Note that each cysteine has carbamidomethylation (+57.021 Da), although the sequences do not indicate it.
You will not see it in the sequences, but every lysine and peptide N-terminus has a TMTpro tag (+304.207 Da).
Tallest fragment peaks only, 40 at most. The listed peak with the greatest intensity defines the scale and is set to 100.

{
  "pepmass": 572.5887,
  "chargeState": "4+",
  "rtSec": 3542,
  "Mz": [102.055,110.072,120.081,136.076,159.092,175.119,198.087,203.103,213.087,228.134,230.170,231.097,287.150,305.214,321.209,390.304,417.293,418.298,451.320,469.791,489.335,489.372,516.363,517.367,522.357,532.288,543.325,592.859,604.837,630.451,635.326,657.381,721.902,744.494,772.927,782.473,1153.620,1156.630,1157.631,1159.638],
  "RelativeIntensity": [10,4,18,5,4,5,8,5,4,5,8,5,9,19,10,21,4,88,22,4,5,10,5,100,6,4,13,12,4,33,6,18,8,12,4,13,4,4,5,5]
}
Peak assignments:
  517.367 b2
  418.298 b1
  630.451 b3
  451.320 y1
  390.304 a1
  305.214 intact tag
  120.081 imm F
  657.381 y8^2
  782.473 y4
  543.325 y6^2
  592.859 y7^2
  744.494 b4
  489.372 a2
  102.055 imm E
  721.902 y9^2
  522.357 y2
  203.103 TE-CO internal
  228.134 IN internal
  136.076 imm Y
  231.097 TE internal
  469.791 y5^2
  213.087 TE-H2O internal
  532.288 EVFR internal
Candidate peptides:
  LVINTEEVFRPYAK (99%)
Modified residues: only the fixed ones
Theoretical neutral mass: 2286.3233 Da
Intensity explained: 82%
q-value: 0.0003
From protein: DNA-dependent protein kinase catalytic subunit (PRKDC, P78527)
Residues whose order the peaks leave open: P11-Y12

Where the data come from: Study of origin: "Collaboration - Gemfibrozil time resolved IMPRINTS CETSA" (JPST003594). The specimen is from Homo sapiens. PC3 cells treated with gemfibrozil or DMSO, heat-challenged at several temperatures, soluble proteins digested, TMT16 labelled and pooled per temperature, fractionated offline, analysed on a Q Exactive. Recorded for this sample: strain: PC3; fraction: 18. The sample was digested using trypsin. The peptide ions were fragmented by HCD; the mass spectrometer was Q Exactive.